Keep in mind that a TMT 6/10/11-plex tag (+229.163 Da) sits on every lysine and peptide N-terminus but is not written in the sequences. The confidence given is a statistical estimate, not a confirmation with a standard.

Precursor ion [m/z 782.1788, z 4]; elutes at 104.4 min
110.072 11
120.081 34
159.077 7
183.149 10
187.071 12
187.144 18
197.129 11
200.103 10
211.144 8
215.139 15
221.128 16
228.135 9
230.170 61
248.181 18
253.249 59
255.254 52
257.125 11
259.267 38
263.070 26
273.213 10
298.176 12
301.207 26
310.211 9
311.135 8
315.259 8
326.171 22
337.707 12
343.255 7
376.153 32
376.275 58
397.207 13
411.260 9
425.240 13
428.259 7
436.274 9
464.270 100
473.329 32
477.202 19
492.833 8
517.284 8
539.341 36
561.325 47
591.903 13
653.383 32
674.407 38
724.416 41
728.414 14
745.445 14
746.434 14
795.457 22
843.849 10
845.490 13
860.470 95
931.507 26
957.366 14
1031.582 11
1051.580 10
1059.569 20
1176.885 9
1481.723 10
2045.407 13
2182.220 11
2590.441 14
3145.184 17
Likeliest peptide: AYPLADAQLTITIM(+15.99)DLVQQAANYK, probability 0.99
Modifications: oxidation on M14
Molecular formula: C135[13C]8H231N31[15N]2O42S
Error: -0.7 ppm
Measured neutral mass: 3124.686 Da
Residues whose order the peaks leave open: L9-V17
Fragment ions: 376.28: y_1, 539.34: y_2, 653.38: y_3, 724.42: y_4, 795.46: y_5, 1051.58: y_7, 301.21: b_1, 464.27: b_2, 561.33: b_3, 674.41: b_4, 745.45: b_5, 860.47: b_6, 931.51: b_7, 1059.57: b_8, 273.21: a_1, 436.27: a_2, 159.08: AD-CO internal, 183.15: PL-CO internal, 187.07: AD internal, 187.14: LT-CO internal, 197.13: LT-H2O internal, 200.10: AQ internal, 211.14: PL internal, 215.14: LT internal, 228.14: VQ internal, 257.13: QQ internal, 263.07: M(+15.99)D internal, 376.15: IM(+15.99)D internal, 397.21: PLAD internal, 477.20: TIM(+15.99)D internal, 230.17: intact tag

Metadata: The origin of the sample is Lathyrus oleraceus subsp. oleraceus. Sample conditions: material: seed protein isolate. Enzyme: trypsin. MS instrument: Q Exactive.